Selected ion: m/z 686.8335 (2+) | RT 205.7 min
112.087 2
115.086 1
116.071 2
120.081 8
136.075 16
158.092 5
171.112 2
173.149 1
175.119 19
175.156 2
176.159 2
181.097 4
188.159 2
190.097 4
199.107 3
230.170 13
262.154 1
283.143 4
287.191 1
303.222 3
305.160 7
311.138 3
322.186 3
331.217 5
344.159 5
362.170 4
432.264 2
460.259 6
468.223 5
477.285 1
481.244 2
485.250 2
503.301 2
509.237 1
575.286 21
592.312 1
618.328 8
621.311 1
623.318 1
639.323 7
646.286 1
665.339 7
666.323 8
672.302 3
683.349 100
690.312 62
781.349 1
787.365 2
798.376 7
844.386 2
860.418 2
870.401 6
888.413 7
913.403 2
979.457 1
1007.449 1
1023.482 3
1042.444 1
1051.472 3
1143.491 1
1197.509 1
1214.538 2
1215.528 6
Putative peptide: (+229.16)-TEDDPTYFR
How sure: 99%
Modified residues: a TMT 6/10/11-plex tag on the N-terminus
Elemental formula: C58[13C]4H90N13[15N]O21
Precursor error: +1.1 ppm
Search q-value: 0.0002
Neutral mass: 1371.652 Da
Order taken from the database: none
Identified fragments:
112.087  imm R-NH3
120.081  imm F
136.075  imm Y
158.092  y1-NH3
171.112  internal-PT-CO
175.119  y1
181.097  internal-PT-H2O
199.107  internal-PT
230.170  whole tag
283.143  internal-YF-CO
303.222  a1
305.160  y2-NH3
311.138  internal-YF
322.186  y2
331.217  b1
344.159  internal-PTY-H2O
362.170  internal-PTY
432.264  a2
460.259  b2
468.223  y3-NH3
485.250  y3
509.237  internal-PTYF
575.286  b3
665.339  y5-H2O
666.323  y5-NH3
672.302  b4-H2O
683.349  y5
690.312  b4
781.349  y6-NH3
787.365  b5
798.376  y6
860.418  a6
870.401  b6-H2O
888.413  b6
913.403  y7
1023.482  a7
1042.444  y8
1051.472  b7

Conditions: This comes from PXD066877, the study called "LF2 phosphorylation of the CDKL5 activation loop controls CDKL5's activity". Taxon: Chlamydomonas reinhardtii. Recorded for this sample: method: TMT 6-plex, Q Exactive Plus. The protease used was trypsin. Spectra were acquired by HCD fragmentation.